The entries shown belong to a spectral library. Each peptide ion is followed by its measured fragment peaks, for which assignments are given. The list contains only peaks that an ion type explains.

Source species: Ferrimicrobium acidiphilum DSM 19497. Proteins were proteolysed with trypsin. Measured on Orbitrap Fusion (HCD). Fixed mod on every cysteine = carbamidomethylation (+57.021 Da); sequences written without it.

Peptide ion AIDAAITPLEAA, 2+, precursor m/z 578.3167
BEGIN PEAKS
  (157.133 60) = a(2)
  (161.092 50) = y(2)
  (185.127 23) = b(2)
  (258.109 33) = internal DAA
  (300.157 42) = b(3)
  (340.189 63) = internal PLE
  (371.193 60) = b(4)
  (411.225 33) = internal PLEA
  (441.235 58) = internal TPLE
  (442.232 100) = b(5)
  (500.274 66) = y(5)
  (555.314 32) = b(6)
  (601.323 88) = y(6)
  (638.353 27) = b(7)-H2O
  (656.365 35) = b(7)
END PEAKS
Assignment confidence: near certain, 99%

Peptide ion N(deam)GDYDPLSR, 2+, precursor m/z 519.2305
BEGIN PEAKS
  (136.075 12) = immonium Y
  (145.060 5) = a(2)
  (173.055 12) = b(2)
  (173.128 3) = internal LS-CO
  (175.118 4) = y(1)
  (201.123 2) = internal LS
  (236.647 4) = y(4)++
  (251.102 8) = internal DY-CO
  (262.151 6) = y(2)
  (270.073 2) = b(3)-H2O
  (279.097 5) = internal DY
  (288.083 27) = b(3)
  (375.234 3) = y(3)
  (394.122 2) = internal DYD
  (423.152 5) = a(4)
  (433.135 2) = b(4)-H2O
  (451.147 5) = b(4)
  (454.271 2) = y(4)-H2O
  (455.261 4) = y(4)-NH3
  (472.288 100) = y(4)
  (548.158 2) = b(5)-H2O
  (566.176 2) = b(5)
  (570.293 2) = y(5)-NH3
  (587.315 28) = y(5)
  (750.379 18) = y(6)
  (865.405 10) = y(7)
  (922.424 8) = y(8)
END PEAKS
Assignment confidence: near certain, 99%

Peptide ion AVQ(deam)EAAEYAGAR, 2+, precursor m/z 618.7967
BEGIN PEAKS
  (143.118 53) = a(2)
  (171.113 41) = b(2)
  (175.120 3) = y(1)
  (201.087 5) = internal EA
  (229.118 5) = internal VQ(deam)
  (231.098 6) = internal Q(deam)E-CO
  (241.082 5) = internal Q(deam)E-H2O
  (246.156 2) = y(2)
  (259.093 14) = internal Q(deam)E
  (272.126 5) = internal EAA
  (300.156 16) = b(3)
  (303.178 19) = y(3)
  (312.119 17) = internal Q(deam)EA-H2O
  (330.130 13) = internal Q(deam)EA
  (358.160 5) = internal VQ(deam)E
  (374.215 23) = y(4)
  (429.198 14) = b(4)
  (482.220 2) = b(5)-H2O
  (500.237 12) = b(5)
  (524.743 3) = y(10)-H2O++
  (537.279 51) = y(5)
  (648.310 4) = y(6)-H2O
  (666.322 60) = y(6)
  (737.359 96) = y(7)
  (808.396 92) = y(8)
  (919.432 4) = y(9)-H2O
  (937.440 77) = y(9)
  (1048.469 13) = y(10)-H2O
  (1066.480 100) = y(10)
END PEAKS
Assignment confidence: near certain, 99%